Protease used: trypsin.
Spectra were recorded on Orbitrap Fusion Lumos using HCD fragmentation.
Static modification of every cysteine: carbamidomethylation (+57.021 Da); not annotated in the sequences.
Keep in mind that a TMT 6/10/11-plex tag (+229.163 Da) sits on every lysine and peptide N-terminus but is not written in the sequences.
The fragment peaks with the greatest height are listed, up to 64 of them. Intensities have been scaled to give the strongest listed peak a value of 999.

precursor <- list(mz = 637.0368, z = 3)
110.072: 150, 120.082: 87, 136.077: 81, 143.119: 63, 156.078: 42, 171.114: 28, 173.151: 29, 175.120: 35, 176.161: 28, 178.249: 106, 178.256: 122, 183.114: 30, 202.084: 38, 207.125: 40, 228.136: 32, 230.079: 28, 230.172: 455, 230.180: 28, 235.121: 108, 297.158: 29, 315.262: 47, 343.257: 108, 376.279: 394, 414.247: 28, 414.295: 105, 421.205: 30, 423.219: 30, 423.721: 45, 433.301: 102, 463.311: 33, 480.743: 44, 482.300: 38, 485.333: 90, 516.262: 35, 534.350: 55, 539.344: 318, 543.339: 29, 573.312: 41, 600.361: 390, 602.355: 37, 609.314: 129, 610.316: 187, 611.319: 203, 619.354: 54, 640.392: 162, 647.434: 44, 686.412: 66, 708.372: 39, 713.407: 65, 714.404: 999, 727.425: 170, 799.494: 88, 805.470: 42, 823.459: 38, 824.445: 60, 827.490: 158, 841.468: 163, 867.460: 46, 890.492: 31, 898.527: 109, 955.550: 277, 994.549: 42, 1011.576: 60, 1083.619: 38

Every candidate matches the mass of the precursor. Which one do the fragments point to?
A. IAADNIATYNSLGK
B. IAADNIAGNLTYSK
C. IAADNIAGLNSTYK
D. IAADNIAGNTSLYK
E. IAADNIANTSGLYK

Select C (IAADNIAGLNSTYK).

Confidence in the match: very strong
Assigned peaks: 714.404 -> b5, 230.172 -> cleaved tag, 376.279 -> y1, 600.361 -> b4, 539.344 -> y2, 955.550 -> b8, 727.425 -> y4, 841.468 -> y5, 640.392 -> y3, 827.490 -> b6, 898.527 -> b7, 343.257 -> b1, 414.295 -> b2, 485.333 -> b3, 799.494 -> a6, 136.077 -> imm Y, 686.412 -> a5, 143.119 -> GL-28 internal, 824.445 -> y5-17, 1011.576 -> y7, 315.262 -> a1, 994.549 -> y7-17, 823.459 -> y5-18, 202.084 -> NS internal, 228.136 -> NI internal, 230.079 -> DN internal, 171.114 -> GL internal